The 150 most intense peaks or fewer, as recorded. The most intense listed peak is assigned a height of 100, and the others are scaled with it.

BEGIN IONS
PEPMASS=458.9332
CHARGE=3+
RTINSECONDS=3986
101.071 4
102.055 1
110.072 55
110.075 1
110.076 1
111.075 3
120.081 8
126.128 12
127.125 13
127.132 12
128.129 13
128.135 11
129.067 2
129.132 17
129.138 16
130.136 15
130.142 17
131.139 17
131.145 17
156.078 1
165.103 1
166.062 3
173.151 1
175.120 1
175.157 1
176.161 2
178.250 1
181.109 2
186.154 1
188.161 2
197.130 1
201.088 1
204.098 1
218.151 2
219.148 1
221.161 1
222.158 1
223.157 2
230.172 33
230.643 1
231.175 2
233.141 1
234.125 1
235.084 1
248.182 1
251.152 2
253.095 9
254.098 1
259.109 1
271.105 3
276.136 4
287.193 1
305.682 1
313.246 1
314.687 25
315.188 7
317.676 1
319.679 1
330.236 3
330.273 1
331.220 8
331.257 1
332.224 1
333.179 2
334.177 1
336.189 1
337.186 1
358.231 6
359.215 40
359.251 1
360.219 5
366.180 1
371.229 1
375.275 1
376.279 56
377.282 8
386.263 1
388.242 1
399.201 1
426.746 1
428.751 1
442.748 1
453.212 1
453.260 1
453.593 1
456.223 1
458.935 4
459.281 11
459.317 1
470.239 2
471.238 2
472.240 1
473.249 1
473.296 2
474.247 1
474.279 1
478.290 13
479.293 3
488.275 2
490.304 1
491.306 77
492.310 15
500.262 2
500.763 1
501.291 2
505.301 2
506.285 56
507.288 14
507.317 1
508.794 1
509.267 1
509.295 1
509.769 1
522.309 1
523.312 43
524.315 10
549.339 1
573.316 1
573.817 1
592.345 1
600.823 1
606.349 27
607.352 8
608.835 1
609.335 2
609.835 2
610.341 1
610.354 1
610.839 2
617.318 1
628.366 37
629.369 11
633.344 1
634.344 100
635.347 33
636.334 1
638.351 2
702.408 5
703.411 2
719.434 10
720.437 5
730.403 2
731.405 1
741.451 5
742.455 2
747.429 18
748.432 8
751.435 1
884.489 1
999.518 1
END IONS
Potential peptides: {"[TMT6plex]-EFQIHDK[TMT6plex]": "99%"}
Theoretical neutral mass: 1373.7709 Da
Intensity explained: 84%
Cleavages seen: 6 of 6
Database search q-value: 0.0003
From protein: ATP-dependent helicase/nuclease subunit A (addA, B8FXD7)
Residues: 616-622
Precursor neutral mass: 1373.778 Da
Residues whose order the peaks leave open: none
Fragment ions:
m/z 101.071: Imm-Q
m/z 102.055: Imm-E
m/z 110.072: Imm-H
m/z 111.075: Imm-H isotope
m/z 120.081: Imm-F
m/z 126.128: tag reporter
m/z 127.125: tag reporter
m/z 127.132: tag reporter
m/z 128.129: tag reporter
m/z 128.135: tag reporter
m/z 129.132: tag reporter
m/z 129.138: tag reporter
m/z 130.136: tag reporter
m/z 130.142: tag reporter
m/z 131.139: tag reporter
m/z 131.145: tag reporter
m/z 223.157: IH-CO internal
m/z 230.172: whole tag
m/z 231.175: whole tag isotope
m/z 251.152: IH internal
m/z 253.095: HD internal
m/z 254.098: HD internal isotope
m/z 276.136: FQ internal
m/z 305.682: y3-H2O^2
m/z 314.687: y3^2
m/z 315.188: y3^2 isotope
m/z 331.220: a1
m/z 332.224: a1 isotope
m/z 359.215: b1
m/z 359.251: y1-NH3
m/z 360.219: b1 isotope
m/z 366.180: IHD internal
m/z 371.229: y4^2
m/z 376.279: y1
m/z 377.282: y1 isotope
m/z 426.746: y5-NH3^2
m/z 442.748: b5^2
m/z 453.260: prec-NH3^3
m/z 453.593: prec-NH3^3 isotope
m/z 458.935: prec^3
m/z 473.296: y2-H2O
m/z 474.279: y2-NH3
m/z 478.290: a2
m/z 479.293: a2 isotope
m/z 488.275: b2-H2O
m/z 491.306: y2
m/z 492.310: y2 isotope
m/z 500.262: b6^2
m/z 500.763: b6^2 isotope
m/z 506.285: b2
m/z 507.288: b2 isotope
m/z 508.794: y6^2
m/z 509.295: y6^2 isotope
m/z 606.349: a3
m/z 607.352: a3 isotope
m/z 610.354: y3-H2O
m/z 617.318: b3-NH3
m/z 628.366: y3
m/z 629.369: y3 isotope
m/z 634.344: b3
m/z 635.347: b3 isotope
m/z 719.434: a4
m/z 720.437: a4 isotope
m/z 730.403: b4-NH3
m/z 731.405: b4-NH3 isotope
m/z 741.451: y4
m/z 742.455: y4 isotope
m/z 747.429: b4
m/z 748.432: b4 isotope
m/z 884.489: b5
m/z 999.518: b6

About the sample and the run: Taxon: Desulfitobacterium hafniense DCB-2. Experimental condition: strain: DCB-2; material: cells; extract: OFF-Gel peptide fraction; fraction: 05. Digestion was done with trypsin. The measurements used Orbitrap Fusion Lumos as the mass spectrometer and HCD for fragmentation.